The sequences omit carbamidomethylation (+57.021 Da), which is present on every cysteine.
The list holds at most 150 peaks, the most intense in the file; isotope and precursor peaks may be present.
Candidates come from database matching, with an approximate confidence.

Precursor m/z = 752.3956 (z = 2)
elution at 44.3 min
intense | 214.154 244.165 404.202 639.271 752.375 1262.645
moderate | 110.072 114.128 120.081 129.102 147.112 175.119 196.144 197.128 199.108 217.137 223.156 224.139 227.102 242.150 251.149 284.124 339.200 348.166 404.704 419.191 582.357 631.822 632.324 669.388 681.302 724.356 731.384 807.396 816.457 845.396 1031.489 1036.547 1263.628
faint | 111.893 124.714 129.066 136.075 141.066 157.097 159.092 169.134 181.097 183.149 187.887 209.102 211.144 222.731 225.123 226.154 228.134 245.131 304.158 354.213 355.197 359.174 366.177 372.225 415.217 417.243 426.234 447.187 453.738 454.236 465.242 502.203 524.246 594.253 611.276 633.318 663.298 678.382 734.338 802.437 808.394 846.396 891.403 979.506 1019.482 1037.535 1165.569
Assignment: QLPEGYFSPLQPK 99%
Chemical formula: C71H106N16O20
Precursor error: -0.2 ppm
Intensity explained: 41%
Bonds covered: 11 of 12
From protein: XPG N-terminal domain-containing protein (TGGT1_212250, S7UVX9)
Protein's organism: Toxoplasma gondii
Neutral mass: 1502.777 Da
Stretches of unproven order: Q1-L2
Peak annotations:
ion	m/z
Imm-F	120.081
y1-H2O	129.102
Imm-Y	136.075
y1	147.112
a2	214.154
b2-H2O	224.139
b2-NH3	225.123
y2-H2O	226.154
b2	242.150
y2	244.165
internal PEG	284.124
b3	339.200
y3-H2O	354.213
y3-NH3	355.197
y3	372.225
internal SPLQ	426.234
internal PEGY	447.187
y5	582.357
internal PEGYF	594.253
y11^2+	631.822
y11^2+ isotope	632.324
y6	669.388
y7	816.457
y8	979.506
b9	1019.482
y9	1036.547
y10	1165.569
y11	1262.645

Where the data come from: The biological material was derived from Toxoplasma gondii GT1. The proteins underwent trypsin digestion. The spectra were recorded on Q Exactive Plus.